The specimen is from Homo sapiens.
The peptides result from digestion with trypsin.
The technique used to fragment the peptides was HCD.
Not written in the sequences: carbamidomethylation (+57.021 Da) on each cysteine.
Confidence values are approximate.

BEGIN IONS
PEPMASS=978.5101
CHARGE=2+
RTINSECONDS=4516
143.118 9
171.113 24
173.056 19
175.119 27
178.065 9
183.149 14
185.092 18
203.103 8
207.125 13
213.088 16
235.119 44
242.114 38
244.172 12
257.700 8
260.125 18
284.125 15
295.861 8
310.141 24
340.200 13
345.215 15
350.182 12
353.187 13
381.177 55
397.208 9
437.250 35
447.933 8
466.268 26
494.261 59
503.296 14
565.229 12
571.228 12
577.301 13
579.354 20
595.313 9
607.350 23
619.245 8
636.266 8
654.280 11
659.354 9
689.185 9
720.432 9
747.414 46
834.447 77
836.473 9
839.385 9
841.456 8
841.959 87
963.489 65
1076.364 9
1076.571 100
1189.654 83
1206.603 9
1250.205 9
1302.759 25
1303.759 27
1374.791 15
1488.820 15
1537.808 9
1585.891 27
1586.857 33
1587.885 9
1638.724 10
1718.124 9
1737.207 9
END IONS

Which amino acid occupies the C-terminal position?
Arginine (R)

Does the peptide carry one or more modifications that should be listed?
Yes, the peptide has carbamylation on the N-terminus.

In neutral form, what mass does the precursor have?
The m/z less the proton mass (1.00728), all multiplied by 2, is 1955.006 Da.

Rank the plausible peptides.
[+43.0058]-ETPPDALILESPFTNIR (prob. 99%)

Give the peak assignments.
b1 (173.056) | y1 (175.119) | int. SP (185.092) | int. PD (213.088) | int. PDA (284.125) | int. PPD (310.141) | int. PPDA (381.177) | int. PDAL (397.208) | int. PPDAL (494.261) | y4 (503.296) | b5-H2O (565.229) | int. PPDALI (607.350) | b6-H2O (636.266) | b6 (654.280) | y6 (747.414) | y7 (834.447) | y15(2+) (841.959) | y8 (963.489) | y9 (1076.571) | y10 (1189.654) | y11 (1302.759) | y11 13C (1303.759) | y13 (1488.820)